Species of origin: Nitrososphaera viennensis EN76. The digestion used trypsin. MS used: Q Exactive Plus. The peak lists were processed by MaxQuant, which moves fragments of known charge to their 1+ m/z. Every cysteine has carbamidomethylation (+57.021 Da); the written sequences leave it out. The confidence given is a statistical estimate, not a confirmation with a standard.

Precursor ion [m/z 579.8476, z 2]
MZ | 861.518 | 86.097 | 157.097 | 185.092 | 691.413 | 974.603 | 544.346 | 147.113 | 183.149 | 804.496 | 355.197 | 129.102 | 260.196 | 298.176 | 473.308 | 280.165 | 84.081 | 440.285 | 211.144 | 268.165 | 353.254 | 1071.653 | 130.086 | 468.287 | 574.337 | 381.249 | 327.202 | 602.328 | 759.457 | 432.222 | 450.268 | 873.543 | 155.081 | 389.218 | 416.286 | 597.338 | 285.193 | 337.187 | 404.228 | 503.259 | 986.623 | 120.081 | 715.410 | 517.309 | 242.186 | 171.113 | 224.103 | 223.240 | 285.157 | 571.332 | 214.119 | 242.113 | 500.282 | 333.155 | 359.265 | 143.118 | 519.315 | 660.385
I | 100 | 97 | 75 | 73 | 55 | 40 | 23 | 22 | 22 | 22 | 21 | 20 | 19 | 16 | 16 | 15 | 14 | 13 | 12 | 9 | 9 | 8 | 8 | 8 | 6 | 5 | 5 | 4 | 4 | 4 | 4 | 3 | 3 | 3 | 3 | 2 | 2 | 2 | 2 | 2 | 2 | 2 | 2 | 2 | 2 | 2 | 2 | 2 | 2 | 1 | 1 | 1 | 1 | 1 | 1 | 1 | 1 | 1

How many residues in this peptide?
The peptide has 12 residues.

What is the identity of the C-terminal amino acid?
Lysine, written K.

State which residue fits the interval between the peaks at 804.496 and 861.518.
Measured gap 57.022 versus residue mass 57.021: a match to glycine (G).

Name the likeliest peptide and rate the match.
SPLGLFAGGVLK (prob. 99%)

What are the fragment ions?
y1 +K = 147.113, y2 +L = 260.196, y3 +V = 359.265, y4 +G = 416.286, y5 +G = 473.308, y6 +A = 544.346, y7 +F = 691.413, y8 +L = 804.496, y9 +G = 861.518, y10 +L = 974.603, y11 +P = 1071.653, b2 +SP = 185.092, b3 +L = 298.176, b4 +G = 355.197, y1-H2O = 129.102, y1-NH3 = 130.086, y2-H2O = 242.186, b3-H2O = 280.165, b4-H2O = 337.187, b5-H2O = 450.268, b6-H2O = 597.338, a2 = 157.097, a4 = 327.202, precursor-NH3++ = 571.332, internal-LG-CO = 143.118, internal-LG = 171.113, internal-PL-CO = 183.149, internal-PL = 211.144, internal-GGV = 214.119, internal-PLG = 268.165, internal-AGGV = 285.157, internal-FAGG = 333.155, internal-PLGL = 381.249, internal-GLFA = 389.218, imm(K-NH3) = 84.081, imm(L/I) = 86.097, imm(F) = 120.081

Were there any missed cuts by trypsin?
None present.

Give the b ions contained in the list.
b2, b3 and b4.

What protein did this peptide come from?
Small ribosomal subunit protein uS12 (rps12p, A0A060HJX7), residues 4 to 15.